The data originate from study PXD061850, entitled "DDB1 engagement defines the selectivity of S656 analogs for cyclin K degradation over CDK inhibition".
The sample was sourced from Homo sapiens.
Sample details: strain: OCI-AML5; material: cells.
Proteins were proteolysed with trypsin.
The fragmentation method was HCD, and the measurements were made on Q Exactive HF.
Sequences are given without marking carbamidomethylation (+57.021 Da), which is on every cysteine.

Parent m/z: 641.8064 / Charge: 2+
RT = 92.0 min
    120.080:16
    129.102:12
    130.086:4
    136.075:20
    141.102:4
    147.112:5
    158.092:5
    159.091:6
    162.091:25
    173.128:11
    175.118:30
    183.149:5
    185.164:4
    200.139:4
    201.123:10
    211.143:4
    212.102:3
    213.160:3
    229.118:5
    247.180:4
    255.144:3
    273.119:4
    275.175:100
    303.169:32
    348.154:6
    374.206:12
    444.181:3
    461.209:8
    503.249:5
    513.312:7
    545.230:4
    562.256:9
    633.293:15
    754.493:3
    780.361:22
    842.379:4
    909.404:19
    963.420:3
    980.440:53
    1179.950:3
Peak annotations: 175.118 y1 +R; 461.209 y4 +GND; 562.256 y5 +T; 633.293 y6 +A; 780.361 y7 +F; 909.404 y8 +E; 980.440 y9 +A; 303.169 b2 +[+26.0157]-YL; 374.206 b3 +A; 503.249 b4 +E; 158.092 y1-NH3; 273.119 y2-NH3; 444.181 y4-NH3; 545.230 y5-NH3; 963.420 y9-NH3; 162.091 a1; 275.175 a2; 348.154 internal-AEF; 120.080 immonium F; 136.075 immonium Y
Interpretation: [+26.0157]-YLAEFATGNDR
Confidence: probable, 85%
Next best: none in contention
Monoisotopic mass: 1281.5990 Da; Cleavages seen: 7 of 10; Source protein: 14-3-3 protein epsilon (YWHAE, P62258); Position in protein: 131-141; Protein's organism: Homo sapiens; Neutral mass: 1281.598 Da; Residues the ladder does not order: Y1-L2, G8-D10